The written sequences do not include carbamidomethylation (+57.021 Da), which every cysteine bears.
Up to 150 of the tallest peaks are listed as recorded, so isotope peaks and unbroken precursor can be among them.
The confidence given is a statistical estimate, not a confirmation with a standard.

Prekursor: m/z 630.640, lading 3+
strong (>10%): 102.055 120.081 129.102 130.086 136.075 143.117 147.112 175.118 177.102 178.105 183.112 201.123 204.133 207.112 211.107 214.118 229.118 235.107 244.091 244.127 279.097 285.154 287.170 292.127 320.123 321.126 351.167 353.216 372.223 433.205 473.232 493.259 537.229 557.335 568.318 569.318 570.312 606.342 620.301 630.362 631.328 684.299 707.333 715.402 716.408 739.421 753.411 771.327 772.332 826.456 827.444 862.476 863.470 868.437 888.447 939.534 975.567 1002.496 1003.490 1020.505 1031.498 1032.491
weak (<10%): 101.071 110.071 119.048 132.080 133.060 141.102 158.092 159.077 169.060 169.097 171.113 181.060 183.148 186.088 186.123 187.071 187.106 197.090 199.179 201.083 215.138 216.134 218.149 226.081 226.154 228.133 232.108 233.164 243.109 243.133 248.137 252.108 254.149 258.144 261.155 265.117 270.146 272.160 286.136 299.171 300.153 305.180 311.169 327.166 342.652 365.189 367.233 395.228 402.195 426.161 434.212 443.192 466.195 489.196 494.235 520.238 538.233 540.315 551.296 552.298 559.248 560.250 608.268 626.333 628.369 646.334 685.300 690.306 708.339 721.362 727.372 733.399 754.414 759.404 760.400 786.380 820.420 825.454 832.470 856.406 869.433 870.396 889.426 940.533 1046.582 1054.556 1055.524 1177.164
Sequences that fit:
1. EGIINHIENVSFADM[+15.9949]GK, 99%
Modified residues: oxidation on M15
Share of listed intensity explained: 26%
Residues whose order the peaks leave open: E1-G2, I4-N9
Peak labels: 102.055 [a(1)], 110.071 [immonium H], 120.081 [immonium F], 129.102 [y(1)-H2O], 130.086 [y(1)-NH3], 147.112 [y(1)], 159.077 [a(2)], 169.060 [b(2)-H2O], 186.123 [y(2)-H2O], 187.071 [b(2)], 187.106 [y(2)-NH3], 204.133 [y(2)], 272.160 [a(3)], 287.170 [y(3)-CH4SO], 300.153 [b(3)], 342.652 [y(6)(2+)], 351.167 [y(3)], 365.189 [INH internal], 395.228 [b(4)-H2O], 402.195 [y(4)-CH4SO], 466.195 [y(4)], 473.232 [y(5)-CH4SO], 494.235 [NHIE internal], 537.229 [y(5)], 538.233 [y(5) isotope], 620.301 [y(6)-CH4SO], 646.334 [b(6)-H2O], 684.299 [y(6)], 685.300 [y(6) isotope], 707.333 [y(7)-CH4SO], 708.339 [y(7)-CH4SO isotope], 759.404 [b(7)-H2O], 771.327 [y(7)], 772.332 [y(7) isotope], 870.396 [y(8)], 888.447 [b(8)-H2O], 889.426 [b(8)-NH3], 1002.496 [b(9)-H2O], 1020.505 [b(9)]
Probable second peptide in the scan: EVYDFLSTSAK (2+), giving 218.149 [y(2)], 229.118 [b(2)], 305.180 [y(3)], 493.259 [y(5)], 606.342 [y(6)], 753.411 [y(7)], 868.437 [y(8)], 1031.498 [y(9)]

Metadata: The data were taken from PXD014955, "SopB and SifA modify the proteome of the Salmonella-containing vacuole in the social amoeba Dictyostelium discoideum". The study's record names Dictyostelium discoideum and Salmonella enterica subsp. enterica serovar Typhimurium str. 14028S. Conditions of this sample: fraction: gel slice 4. Protein cleavage by trypsin. Mass spectrometer Q Exactive, fragmentation HCD.